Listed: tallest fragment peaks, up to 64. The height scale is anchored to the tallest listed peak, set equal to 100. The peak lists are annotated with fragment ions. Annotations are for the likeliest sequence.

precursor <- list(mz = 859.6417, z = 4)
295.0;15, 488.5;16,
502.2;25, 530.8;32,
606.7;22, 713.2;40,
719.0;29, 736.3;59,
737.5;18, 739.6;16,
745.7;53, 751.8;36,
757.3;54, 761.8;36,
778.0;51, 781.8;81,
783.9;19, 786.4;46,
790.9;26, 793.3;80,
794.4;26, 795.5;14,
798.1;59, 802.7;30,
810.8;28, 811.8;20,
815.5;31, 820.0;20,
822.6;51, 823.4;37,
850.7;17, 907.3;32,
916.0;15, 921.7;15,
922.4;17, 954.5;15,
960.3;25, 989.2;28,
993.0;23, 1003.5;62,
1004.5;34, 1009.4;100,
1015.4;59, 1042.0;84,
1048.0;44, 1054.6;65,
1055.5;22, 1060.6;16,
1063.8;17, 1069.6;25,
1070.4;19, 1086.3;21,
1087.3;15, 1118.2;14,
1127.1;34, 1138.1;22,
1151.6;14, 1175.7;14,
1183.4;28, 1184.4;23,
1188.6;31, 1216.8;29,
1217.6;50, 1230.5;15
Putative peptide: no peptide assigned
Neutral mass: 3434.538 Da

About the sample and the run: Taxon: Homo sapiens. Recorded for this sample: material: liver biopsy; clinical group: chronic hepatitis C virus infection; treatment: before and after direct-acting antiviral therapy mixed in TMT plex. The mass spectrometer used for acquisition was Orbitrap Fusion. Fragments were measured at unit resolution, so match them within 0.5 m/z.